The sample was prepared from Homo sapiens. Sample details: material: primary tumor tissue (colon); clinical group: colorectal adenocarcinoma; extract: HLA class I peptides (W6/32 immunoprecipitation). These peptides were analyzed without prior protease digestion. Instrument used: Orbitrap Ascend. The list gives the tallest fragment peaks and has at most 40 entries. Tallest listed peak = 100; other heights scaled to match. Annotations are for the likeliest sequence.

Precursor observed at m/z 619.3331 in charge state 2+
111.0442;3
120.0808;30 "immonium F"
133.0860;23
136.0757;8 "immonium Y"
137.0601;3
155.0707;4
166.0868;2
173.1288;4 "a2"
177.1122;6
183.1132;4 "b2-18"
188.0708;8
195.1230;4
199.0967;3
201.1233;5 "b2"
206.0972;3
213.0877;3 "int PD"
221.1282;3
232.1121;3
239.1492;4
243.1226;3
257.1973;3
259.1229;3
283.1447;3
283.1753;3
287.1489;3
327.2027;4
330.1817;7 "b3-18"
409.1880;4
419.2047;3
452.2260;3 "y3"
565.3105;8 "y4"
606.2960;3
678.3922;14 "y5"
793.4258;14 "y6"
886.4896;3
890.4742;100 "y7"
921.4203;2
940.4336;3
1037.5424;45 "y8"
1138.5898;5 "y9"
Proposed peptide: VTFPDIIRNY, very high, 99%
Formula: C58H88N14O16
Theoretical neutral mass: 1236.6503 Da
Precursor mass error: +1.1 ppm
Intensity explained: 70%
Bond coverage: 7 of 9
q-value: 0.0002
Organism: Homo sapiens
Observed mass: 1236.652 Da
Order not fixed by the main ion series: R8-Y10